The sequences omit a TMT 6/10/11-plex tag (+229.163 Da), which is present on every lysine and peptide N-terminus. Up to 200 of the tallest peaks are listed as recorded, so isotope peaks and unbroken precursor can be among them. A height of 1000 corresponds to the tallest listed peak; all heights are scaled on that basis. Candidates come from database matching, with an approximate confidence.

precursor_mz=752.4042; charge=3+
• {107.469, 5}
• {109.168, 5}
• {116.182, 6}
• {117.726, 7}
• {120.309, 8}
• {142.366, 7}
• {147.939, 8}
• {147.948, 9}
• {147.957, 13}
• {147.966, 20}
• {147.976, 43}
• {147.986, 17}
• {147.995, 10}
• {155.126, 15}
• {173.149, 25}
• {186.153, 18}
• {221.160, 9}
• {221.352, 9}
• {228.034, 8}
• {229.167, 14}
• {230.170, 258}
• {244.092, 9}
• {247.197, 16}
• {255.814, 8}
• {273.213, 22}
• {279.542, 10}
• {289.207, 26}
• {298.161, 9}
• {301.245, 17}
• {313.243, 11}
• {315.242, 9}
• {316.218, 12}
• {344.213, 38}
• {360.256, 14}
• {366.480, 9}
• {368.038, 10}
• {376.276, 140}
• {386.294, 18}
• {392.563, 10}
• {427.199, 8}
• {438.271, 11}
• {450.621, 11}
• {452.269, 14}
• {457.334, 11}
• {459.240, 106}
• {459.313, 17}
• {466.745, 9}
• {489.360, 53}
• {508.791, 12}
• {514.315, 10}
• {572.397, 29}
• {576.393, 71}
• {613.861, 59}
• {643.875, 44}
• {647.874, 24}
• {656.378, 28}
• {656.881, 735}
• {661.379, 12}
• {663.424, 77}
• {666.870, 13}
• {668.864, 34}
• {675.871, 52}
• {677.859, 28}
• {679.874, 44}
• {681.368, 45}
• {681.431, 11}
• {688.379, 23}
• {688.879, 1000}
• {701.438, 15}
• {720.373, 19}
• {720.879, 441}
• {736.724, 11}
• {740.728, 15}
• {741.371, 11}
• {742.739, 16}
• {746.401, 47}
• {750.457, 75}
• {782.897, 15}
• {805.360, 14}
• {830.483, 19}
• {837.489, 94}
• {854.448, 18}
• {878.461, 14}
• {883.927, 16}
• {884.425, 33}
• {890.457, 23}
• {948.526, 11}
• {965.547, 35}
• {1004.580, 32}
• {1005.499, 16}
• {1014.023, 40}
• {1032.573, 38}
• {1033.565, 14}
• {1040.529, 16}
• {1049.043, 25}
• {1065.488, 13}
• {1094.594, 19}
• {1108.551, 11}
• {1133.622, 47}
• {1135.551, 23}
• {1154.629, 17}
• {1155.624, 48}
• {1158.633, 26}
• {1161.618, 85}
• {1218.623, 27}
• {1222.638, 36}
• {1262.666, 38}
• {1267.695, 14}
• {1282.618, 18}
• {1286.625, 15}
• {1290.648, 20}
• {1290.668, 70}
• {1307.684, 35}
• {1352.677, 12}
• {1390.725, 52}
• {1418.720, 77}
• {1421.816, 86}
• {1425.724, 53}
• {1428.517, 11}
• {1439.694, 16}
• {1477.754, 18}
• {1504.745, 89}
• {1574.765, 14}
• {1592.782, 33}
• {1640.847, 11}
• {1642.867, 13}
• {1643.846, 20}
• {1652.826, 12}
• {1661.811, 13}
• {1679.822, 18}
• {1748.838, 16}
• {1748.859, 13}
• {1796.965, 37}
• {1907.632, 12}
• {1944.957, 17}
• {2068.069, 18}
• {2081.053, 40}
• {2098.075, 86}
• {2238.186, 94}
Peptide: NDKSEEEQSSSSLK
Assignment confidence: 99%
Molecular formula: C85[13C]12H162N21[15N]3O36
Precursor error: +0.5 ppm
Explained intensity: 27%
Bond coverage: 12 of 13
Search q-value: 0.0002
Neutral mass: 2254.191 Da
Assigned peaks:
230.17	tag ion
316.22	a1
344.21	b1
376.28	y1
452.27	b4 2+
459.24	b2
489.36	y2
576.39	y3
663.42	y4
746.40	prec-H2O 3+
750.46	y5
837.49	y6
883.93	b12 2+
884.43	b12 2+ 13C
948.53	y7-NH3
965.55	y7
1004.58	a5
1032.57	b5
1094.59	y8
1133.62	a6
1161.62	b6
1262.67	a7
1290.65	b7
1352.68	y10
1390.73	a8
1418.72	b8
1574.77	b10-H2O
1592.78	b10
1661.81	b11-H2O
1679.82	b11
1748.84	b12-H2O
1796.97	y12

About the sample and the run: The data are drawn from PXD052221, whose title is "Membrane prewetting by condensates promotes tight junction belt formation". The sample was prepared from Canis lupus familiaris. Time-resolved APEX2 proximity proteomics of ZO-1 in MDCK-II cells after a calcium switch, to follow how tight junction composition changes during belt assembly. Samples are compared with the calcium-depleted state (time zero) using TMT10plex labelling. Recorded for this sample: strain: MDCK-II. Digestion was done with trypsin. Tandem mass spectra were obtained on Orbitrap Fusion Lumos.